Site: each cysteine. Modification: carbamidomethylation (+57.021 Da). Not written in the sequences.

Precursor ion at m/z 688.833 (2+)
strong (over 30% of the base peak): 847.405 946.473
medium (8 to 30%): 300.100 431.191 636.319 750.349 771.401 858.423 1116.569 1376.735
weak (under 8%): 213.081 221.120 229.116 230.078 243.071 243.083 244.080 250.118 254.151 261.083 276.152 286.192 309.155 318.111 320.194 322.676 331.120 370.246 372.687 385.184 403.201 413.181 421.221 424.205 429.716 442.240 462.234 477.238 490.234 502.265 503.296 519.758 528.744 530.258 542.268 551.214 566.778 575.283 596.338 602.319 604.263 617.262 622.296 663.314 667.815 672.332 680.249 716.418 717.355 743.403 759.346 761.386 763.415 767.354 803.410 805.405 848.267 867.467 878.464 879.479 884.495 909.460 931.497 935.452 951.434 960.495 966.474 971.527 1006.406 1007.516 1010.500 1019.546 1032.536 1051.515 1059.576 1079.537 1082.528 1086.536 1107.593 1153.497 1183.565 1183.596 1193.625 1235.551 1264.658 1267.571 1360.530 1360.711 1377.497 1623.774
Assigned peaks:
| m/z | ion |
|---|---|
| 477.238 | y5 |
| 663.314 | y6 +W |
| 750.349 | y7 +S |
| 847.405 | y8 +P |
| 424.205 | y8++ |
| 946.473 | y9 +V |
| 1059.576 | y10 +I |
| 1116.569 | y11 +G |
| 318.111 | b3 +EMG |
| 431.191 | b4 +I |
| 530.258 | b5 +V |
| 403.201 | y4-NH3 |
| 243.083 | b2-H2O |
| 300.100 | b3-H2O |
| 413.181 | b4-H2O |
| 502.265 | a5 |
Top hit: EMGIVPSWGGTSR
Reliability: 99%
Lower-ranked matches: none found
Formula: C59H93N17O19S
Intensity explained: 43%
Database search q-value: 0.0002
From protein: Ethylmalonyl-CoA decarboxylase (Echdc1, Q9D9V3)
Species: Mus musculus

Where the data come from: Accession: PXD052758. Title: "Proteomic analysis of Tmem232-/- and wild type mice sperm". The analysed material came from Mus musculus. Sample details: material: sperm from caudal epididymis; time: 8 weeks old; multiplexed genotypes: Tmem232 knockout and wild type. enzyme=trypsin. These spectra were measured on timsTOF Pro. Processing: isotope clusters collapsed and converted to charge 1; other peaks left as measured.